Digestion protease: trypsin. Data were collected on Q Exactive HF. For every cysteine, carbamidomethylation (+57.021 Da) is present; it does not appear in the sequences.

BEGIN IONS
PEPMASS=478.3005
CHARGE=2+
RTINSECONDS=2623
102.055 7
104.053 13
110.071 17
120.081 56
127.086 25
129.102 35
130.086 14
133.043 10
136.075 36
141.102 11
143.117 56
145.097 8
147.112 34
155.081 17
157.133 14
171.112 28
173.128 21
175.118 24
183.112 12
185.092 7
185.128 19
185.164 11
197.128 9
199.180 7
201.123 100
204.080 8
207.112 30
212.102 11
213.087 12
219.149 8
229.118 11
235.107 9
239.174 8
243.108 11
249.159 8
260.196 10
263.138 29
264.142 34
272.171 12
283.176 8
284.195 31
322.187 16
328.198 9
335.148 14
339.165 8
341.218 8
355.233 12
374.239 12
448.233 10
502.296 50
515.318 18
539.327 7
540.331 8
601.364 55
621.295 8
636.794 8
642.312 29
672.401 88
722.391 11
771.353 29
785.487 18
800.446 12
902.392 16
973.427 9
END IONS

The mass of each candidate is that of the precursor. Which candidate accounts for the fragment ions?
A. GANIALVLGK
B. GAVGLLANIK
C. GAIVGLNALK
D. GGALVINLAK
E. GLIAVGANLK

E, GLIAVGANLK. The number of matched b and y ions is 2 for A, 3 for B, 3 for C, 1 for D and 10 for E.

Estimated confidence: high, 99%
Interpreted peaks:
| m/z | ion |
|---|---|
| 129.102 | y1-18 |
| 130.086 | y1-17 |
| 143.117 | a2 |
| 147.112 | y1 |
| 171.112 | b2 |
| 243.108 | int. GAN |
| 260.196 | y2 |
| 284.195 | b3 |
| 341.218 | int. IAVG |
| 355.233 | b4 |
| 374.239 | y3 |
| 502.296 | y5 |
| 601.364 | y6 |
| 672.401 | y7 |
| 785.487 | y8 |